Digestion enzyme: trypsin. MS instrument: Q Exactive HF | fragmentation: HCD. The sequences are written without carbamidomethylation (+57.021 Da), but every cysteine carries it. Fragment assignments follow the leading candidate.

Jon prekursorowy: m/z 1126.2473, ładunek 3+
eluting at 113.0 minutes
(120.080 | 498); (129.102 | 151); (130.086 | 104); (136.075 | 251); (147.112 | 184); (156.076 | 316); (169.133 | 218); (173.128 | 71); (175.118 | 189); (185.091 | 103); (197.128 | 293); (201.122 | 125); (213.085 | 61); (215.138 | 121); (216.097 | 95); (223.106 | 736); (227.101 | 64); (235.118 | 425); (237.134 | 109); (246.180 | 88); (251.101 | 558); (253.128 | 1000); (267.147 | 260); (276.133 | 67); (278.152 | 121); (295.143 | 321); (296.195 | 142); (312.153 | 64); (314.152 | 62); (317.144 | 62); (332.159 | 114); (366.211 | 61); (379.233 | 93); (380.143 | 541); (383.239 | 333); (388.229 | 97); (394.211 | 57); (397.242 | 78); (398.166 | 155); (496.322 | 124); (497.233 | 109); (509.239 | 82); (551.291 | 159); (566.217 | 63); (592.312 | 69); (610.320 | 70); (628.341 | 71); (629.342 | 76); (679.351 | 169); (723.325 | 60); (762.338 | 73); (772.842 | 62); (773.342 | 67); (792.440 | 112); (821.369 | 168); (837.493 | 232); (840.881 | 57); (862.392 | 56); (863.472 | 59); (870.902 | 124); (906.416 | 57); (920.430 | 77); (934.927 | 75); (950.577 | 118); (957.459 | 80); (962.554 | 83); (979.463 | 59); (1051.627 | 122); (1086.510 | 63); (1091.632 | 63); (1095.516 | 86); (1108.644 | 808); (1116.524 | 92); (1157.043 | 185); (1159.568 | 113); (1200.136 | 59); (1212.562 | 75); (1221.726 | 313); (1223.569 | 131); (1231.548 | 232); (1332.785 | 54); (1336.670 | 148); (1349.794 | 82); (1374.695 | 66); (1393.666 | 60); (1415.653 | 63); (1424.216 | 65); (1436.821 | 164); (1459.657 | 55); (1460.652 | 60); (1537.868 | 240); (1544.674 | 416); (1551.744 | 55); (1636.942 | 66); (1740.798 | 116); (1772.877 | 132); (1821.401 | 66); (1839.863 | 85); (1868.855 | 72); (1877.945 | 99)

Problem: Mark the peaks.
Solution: 147.112 y1 +K | 246.180 y2 +V | 383.239 y3 +H | 496.322 y4 +I | 837.493 y7 +NNL | 950.577 y8 +I | 1051.627 y9 +T | 1108.644 y10 +G | 1221.726 y11 +L | 1349.794 y12 +Q | 1436.821 y13 +S | 1537.868 y14 +T | 1636.942 y15 +V | 295.143 b2 +FF | 394.211 b3 +V | 509.239 b4 +D | 979.463 b8 | 1116.524 b9 +H | 1231.548 b10 +D | 1544.674 b13 +PSE | 772.842 b13(2+) | 821.369 b14(2+) +P | 1740.798 b15 +V | 870.902 b15(2+) | 1839.863 b16 +V | 920.430 b16(2+) | 129.102 y1-H2O | 130.086 y1-NH3 | 862.392 b7-H2O | 267.147 a2 | 296.195 int PVV | 317.144 int TSQ | 397.242 int PVVT | 120.080 Imm-F | 773.342 b13(2+) iso1

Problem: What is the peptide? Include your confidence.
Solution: FFVDGQWVHDPSEPVVTSQLGTINNLIHVK (high, 99%)

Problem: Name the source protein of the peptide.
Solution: 5'-AMP-activated protein kinase subunit beta-2 (Prkab2, Q6PAM0), residues 126 to 155.